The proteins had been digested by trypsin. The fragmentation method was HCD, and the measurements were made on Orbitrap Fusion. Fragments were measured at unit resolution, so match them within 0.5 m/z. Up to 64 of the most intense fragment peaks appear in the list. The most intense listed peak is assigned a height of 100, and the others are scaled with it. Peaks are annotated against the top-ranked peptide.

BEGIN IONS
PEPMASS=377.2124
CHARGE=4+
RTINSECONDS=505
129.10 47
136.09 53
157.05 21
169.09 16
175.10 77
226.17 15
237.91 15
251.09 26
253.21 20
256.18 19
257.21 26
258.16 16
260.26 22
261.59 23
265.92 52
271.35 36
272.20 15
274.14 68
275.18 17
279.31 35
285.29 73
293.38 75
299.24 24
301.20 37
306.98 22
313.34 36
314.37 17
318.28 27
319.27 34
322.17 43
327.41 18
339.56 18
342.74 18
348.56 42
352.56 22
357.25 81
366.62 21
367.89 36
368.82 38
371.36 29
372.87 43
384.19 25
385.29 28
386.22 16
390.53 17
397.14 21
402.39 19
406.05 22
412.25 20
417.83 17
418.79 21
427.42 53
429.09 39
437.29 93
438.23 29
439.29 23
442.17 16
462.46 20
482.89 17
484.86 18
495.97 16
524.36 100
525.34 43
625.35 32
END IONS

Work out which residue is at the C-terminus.
Arginine (R)

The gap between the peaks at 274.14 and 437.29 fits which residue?
The gap comes to 163.15. The residue that fits is tyrosine (Y), residue mass 163.06.

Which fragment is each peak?
mz,ion
175.10,y1 +R
274.14,y2 +V
437.29,y3 +Y
524.36,y4 +S
625.35,y5 +T
301.20,b3 +RSG
293.38,b5 2+ +QR
357.25,b6 2+ +K
256.18,y2-H2O
257.21,y2-NH3
226.17,b2-H2O
412.25,b4-NH3
129.10,a1
372.87,parent-H2O 4+
136.09,Y immonium
438.23,y3 M+1
525.34,y4 M+1

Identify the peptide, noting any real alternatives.
RSGQRKPATSYVR [99%]

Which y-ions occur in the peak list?
y1, y2, y3, y4 and y5.